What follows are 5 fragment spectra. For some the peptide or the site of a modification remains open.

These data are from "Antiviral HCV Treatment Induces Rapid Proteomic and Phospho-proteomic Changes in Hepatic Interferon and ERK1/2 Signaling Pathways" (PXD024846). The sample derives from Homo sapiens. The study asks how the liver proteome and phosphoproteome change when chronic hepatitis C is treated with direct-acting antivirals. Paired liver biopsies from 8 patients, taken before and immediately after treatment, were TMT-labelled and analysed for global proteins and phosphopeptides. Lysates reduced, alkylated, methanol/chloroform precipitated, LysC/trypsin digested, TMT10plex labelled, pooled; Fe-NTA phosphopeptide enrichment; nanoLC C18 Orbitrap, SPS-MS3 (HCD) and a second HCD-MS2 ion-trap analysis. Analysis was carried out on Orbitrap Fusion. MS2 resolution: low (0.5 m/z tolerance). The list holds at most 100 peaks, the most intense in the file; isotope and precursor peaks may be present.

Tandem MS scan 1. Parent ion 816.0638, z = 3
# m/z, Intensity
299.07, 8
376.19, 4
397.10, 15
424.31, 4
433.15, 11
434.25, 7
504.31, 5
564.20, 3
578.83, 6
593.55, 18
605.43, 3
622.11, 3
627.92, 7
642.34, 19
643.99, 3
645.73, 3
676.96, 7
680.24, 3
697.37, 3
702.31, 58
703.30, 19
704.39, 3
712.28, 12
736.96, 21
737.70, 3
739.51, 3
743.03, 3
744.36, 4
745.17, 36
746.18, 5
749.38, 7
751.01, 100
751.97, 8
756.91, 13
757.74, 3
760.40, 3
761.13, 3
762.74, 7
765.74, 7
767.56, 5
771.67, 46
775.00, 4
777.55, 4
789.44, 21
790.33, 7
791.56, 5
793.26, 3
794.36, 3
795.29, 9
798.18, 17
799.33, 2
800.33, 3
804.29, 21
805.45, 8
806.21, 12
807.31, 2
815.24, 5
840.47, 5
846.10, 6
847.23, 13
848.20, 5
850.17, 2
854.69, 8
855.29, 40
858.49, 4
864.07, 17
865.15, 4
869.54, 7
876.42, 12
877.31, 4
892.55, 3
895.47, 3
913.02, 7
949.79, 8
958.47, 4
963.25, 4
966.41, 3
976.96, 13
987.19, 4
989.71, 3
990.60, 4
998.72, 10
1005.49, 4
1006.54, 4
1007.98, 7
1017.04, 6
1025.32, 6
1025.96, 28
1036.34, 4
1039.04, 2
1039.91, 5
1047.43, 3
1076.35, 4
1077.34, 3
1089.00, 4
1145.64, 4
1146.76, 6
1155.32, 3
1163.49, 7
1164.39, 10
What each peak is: 376.19: y1 | 433.15: y2 | 504.31: y3 | 702.31: y5 | 789.44: y6 | 876.42: y7 | 1005.49: y8 | 1163.49: y10 | 751.01: y13^2 | 976.96: y16^2 | 1025.96: y17^2 | 397.10: b1 | 642.34: b8^2 | 680.24: b4-H3PO4 | 593.55: b8-H3PO4^2 | 712.28: b10-H2O^2 | 736.96: b11-H3PO4^2 | 958.47: b16-H3PO4^2 | 864.07: y15-H3PO4^2 or b13-H2O^2 | 703.30: y5 iso1 | 790.33: y6 iso1 | 877.31: y7 iso1
Proposed sequence: [TMT6plex]-S[Phospho]PQRS[Phospho]PLQSAESSPTAGK[TMT6plex], 98%
PTMs: a TMT 6/10/11-plex tag on the N-terminus, phosphorylation on S1, phosphorylation on S5 and a TMT 6/10/11-plex tag on K18
Calculated mass: 2445.1708 Da
Species: Homo sapiens
Order not fixed by the main ion series: Q3-S5, P6-Q8, S9-A10, P14-T15

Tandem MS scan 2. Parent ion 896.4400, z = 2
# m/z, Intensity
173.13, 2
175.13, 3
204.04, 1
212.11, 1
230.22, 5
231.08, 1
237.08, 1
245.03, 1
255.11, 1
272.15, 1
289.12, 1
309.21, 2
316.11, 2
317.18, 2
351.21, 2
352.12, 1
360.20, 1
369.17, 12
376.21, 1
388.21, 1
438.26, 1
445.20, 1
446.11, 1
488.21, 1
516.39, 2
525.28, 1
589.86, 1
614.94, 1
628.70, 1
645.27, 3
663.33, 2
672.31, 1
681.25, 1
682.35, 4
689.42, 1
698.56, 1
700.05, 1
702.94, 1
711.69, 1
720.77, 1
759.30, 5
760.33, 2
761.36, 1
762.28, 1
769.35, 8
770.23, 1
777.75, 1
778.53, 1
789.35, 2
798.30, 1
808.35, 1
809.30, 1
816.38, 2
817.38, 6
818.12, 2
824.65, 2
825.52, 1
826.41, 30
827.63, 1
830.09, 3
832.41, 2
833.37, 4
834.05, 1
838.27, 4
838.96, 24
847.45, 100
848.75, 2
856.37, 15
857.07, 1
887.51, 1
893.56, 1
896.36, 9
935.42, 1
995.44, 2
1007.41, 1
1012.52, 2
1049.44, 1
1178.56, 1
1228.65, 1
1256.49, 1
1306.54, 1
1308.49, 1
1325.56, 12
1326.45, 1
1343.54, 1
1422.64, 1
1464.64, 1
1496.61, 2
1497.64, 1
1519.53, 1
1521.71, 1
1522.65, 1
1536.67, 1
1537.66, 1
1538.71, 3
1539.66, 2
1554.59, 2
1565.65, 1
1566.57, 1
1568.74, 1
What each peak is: 175.13: y1 | 369.17: y3 | 317.18: b1 | 516.39: b4 | 645.27: b5 | 759.30: b6 | 856.37: b7 | 682.35: y6-H3PO4 | 935.42: y8-H3PO4 | 1178.56: y10-H3PO4 | 1325.56: b11-H3PO4 | 1422.64: b12-H3PO4 | 847.45: prec-H3PO4^2 | 760.33: b6 iso1 | 1326.45: b11-H3PO4 iso1
Proposed sequence: [TMT6plex]-SAGAENPRPFS[Phospho]PPR, 99%
PTMs: a TMT 6/10/11-plex tag on the N-terminus and phosphorylation on S11
Calculated mass: 1790.8668 Da
Order not fixed by the main ion series: A2-A4, R8-S11

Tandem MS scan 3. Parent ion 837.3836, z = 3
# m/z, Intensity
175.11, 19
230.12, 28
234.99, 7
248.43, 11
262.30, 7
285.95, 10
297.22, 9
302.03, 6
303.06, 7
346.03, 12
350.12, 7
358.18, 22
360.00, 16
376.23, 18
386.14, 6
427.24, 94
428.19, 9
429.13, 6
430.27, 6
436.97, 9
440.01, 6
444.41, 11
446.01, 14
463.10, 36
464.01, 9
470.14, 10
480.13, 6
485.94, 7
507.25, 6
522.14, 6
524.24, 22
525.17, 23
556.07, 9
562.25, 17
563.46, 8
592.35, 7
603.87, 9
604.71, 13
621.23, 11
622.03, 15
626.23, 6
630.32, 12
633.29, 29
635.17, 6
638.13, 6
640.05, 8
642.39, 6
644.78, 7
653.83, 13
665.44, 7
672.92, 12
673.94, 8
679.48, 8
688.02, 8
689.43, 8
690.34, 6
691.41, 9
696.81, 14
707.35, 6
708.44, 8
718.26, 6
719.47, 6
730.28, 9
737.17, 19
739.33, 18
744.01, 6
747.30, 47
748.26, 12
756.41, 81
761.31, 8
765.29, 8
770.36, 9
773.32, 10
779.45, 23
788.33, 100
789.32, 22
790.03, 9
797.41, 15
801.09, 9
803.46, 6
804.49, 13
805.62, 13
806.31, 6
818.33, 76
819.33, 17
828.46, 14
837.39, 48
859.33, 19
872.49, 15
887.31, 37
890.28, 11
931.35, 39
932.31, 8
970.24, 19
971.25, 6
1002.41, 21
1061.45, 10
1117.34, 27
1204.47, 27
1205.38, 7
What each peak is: 175.11: y1 | 303.06: y2 | 463.10: y3 | 562.25: y4 | 633.29: y5 | 747.30: y6 | 818.33: y7 | 931.35: y8 | 1002.41: y9 | 1204.47: y11 | 358.18: b1 | 525.17: b2 | 887.31: b6 | 653.83: b10^2 | 730.28: y6-NH3 | 427.24: b2-H3PO4 | 524.24: b3-H3PO4 | 621.23: b4-H3PO4 | 718.26: b5-H3PO4 | 1061.45: b9-H3PO4 | 604.71: b10-H3PO4^2 | 644.78: b10-H2O^2 | 788.33: a5 | 859.33: a6 | 890.28: b16-H3PO4^2 or b7-H3PO4 | 428.19: b2-H3PO4 iso1 | 464.01: y3 iso1 | 748.26: y6 iso1 | 819.33: y7 iso1 | 932.31: y8 iso1 | 1205.38: y11 iso1
Proposed sequence: [TMT6plex]-QS[Phospho]PPPATGNM[Oxidation]SDALANAVC[Carbamidomethyl]QR, 99%
PTMs: a TMT 6/10/11-plex tag on the N-terminus, phosphorylation on S2, oxidation on M10 and carbamidomethylation on C19
Calculated mass: 2509.1294 Da
Order not fixed by the main ion series: P3-A6, T7-M10, S11-D12

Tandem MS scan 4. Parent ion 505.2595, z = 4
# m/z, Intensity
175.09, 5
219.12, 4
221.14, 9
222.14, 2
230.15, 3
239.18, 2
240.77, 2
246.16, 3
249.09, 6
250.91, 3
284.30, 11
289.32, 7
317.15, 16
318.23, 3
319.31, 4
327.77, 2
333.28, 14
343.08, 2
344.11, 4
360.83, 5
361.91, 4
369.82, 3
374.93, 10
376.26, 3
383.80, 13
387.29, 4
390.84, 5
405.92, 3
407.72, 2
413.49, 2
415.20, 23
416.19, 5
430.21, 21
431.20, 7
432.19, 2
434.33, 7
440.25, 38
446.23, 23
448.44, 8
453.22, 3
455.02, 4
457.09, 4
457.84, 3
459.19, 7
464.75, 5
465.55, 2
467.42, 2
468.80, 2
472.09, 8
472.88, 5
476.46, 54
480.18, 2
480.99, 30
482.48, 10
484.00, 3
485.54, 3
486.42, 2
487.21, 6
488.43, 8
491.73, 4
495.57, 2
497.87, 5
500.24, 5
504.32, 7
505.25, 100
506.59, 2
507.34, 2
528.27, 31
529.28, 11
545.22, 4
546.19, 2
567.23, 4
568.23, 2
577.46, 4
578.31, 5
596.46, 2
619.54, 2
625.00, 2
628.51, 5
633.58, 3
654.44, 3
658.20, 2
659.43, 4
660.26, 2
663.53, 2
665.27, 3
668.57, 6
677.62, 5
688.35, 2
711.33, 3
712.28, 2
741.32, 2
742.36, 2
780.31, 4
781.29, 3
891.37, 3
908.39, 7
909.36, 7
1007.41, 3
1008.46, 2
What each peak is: 175.09: y1 | 246.16: y2 | 317.15: y3 | 430.21: y4 | 567.23: y5 | 284.30: y5^2 | 711.33: y7 | 344.11: b1 | 415.20: b2 | 528.27: b3 | 665.27: b4 | 333.28: b4^2 | 383.80: b5^2 | 390.84: y8-H3PO4^2 | 908.39: y9-H3PO4 | 628.51: y12-H3PO4^2 | 387.29: a2 | 500.24: a3 | 446.23: y12-H2O^3 or y12-NH3^3 | 480.99: prec-H3PO4^4 | 416.19: b2 iso1 | 431.20: y4 iso1 | 529.28: b3 iso1 | 568.23: y5 iso1 | 712.28: y7 iso1
Proposed sequence: [TMT6plex]-NAIHTFVQS[Phospho]GSHLAAR, 75% or [TMT6plex]-NAIHT[Phospho]FVQSGSHLAAR, 20%
Too few site-determining ions to place the modification firmly.
Species: Homo sapiens

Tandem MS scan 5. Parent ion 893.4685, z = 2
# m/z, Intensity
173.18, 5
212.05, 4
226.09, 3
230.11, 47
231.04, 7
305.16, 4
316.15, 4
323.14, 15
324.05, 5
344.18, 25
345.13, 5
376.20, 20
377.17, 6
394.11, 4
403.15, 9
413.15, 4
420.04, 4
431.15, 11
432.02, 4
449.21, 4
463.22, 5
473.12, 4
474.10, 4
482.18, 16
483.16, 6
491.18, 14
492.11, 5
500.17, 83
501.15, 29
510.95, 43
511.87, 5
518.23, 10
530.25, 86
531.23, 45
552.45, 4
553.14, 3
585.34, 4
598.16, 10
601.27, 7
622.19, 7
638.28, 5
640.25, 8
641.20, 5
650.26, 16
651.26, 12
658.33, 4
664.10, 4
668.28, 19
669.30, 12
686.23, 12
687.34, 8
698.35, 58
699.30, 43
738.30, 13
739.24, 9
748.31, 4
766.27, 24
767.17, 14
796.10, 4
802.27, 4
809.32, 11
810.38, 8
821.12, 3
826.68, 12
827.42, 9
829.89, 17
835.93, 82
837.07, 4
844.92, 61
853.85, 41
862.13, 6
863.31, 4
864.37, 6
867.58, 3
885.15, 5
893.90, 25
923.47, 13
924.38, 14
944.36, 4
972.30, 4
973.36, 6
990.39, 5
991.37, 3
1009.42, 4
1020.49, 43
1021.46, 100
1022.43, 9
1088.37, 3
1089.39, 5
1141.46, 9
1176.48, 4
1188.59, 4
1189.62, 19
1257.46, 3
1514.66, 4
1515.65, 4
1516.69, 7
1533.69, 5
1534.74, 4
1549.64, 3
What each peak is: 376.20: y1 | 530.25: y3 | 601.27: y4 | 698.35: y5 | 923.47: y7 | 1020.49: y8 | 510.95: y8^2 | 1188.59: y10 | 344.18: b1 | 431.15: b2 | 598.16: b3 | 766.27: b5 | 863.31: b6 | 1088.37: b8 | 809.32: y6-NH3 | 413.15: b2-H2O | 500.17: b3-H3PO4 | 668.28: b5-H3PO4 | 748.31: b5-H2O | 990.39: b8-H3PO4 | 316.15: a1 | 403.15: a2 | 738.30: a5 | 844.92: prec-H3PO4^2 | 377.17: y1 iso1 | 432.02: b2 iso1 | 501.15: b3-H3PO4 iso1 | 767.17: b5 iso1 | 991.37: b8-H3PO4 iso1
Proposed sequence: [TMT6plex]-NSS[Phospho]PAPPQPAPGK[TMT6plex], 98%
PTMs: a TMT 6/10/11-plex tag on the N-terminus, phosphorylation on S3 and a TMT 6/10/11-plex tag on K13
Calculated mass: 1784.9228 Da
Species: Homo sapiens
Order not fixed by the main ion series: P4-A5, P7-Q8, P11-G12